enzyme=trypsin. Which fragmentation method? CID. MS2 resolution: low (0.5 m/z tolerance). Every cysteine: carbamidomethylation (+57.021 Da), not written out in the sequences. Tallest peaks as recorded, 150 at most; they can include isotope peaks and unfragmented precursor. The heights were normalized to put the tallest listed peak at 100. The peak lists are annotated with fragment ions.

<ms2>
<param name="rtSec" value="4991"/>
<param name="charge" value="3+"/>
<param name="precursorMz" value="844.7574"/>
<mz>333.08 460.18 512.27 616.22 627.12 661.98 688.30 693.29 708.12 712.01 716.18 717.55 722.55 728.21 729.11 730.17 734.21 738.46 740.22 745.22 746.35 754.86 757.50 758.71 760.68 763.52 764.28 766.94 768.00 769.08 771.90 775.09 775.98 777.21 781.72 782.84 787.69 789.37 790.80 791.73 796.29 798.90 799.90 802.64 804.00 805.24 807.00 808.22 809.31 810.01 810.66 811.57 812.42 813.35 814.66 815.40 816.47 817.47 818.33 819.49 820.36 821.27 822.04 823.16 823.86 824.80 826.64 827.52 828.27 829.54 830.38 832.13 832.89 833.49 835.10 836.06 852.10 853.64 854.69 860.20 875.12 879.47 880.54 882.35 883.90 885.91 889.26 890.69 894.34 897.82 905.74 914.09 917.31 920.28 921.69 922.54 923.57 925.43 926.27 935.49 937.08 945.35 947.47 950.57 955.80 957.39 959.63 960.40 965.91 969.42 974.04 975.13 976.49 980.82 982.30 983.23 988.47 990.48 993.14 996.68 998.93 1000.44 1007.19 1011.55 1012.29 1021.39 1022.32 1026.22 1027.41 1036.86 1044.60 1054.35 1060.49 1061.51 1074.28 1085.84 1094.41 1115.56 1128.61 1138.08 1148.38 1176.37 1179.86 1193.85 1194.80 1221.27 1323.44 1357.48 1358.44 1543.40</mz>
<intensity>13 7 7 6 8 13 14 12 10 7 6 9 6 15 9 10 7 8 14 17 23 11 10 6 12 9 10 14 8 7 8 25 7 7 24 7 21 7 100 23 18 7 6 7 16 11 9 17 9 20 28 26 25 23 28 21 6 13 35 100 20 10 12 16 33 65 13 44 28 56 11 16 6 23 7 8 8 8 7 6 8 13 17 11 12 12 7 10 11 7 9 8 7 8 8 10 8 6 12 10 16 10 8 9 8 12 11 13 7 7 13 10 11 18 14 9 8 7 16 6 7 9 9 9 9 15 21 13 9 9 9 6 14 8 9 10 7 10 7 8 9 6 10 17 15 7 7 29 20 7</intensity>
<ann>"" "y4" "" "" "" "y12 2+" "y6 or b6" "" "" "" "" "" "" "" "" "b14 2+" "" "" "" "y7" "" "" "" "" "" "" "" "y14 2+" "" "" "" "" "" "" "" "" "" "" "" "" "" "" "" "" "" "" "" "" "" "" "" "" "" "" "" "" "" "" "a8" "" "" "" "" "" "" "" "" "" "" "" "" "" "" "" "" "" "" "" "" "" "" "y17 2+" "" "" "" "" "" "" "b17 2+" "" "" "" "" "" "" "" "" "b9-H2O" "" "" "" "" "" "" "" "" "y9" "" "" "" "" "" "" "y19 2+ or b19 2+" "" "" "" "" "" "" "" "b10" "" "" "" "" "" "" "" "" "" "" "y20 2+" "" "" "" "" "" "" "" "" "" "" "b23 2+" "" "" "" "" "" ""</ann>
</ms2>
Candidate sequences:
  LSLVCDSAPGPITM[Oxidation]DLTGDLEALK - highly likely
Elemental formula: C108H182N26O39S2
Monoisotopic mass: 2531.2499 Da
Bonds covered: 9 of 23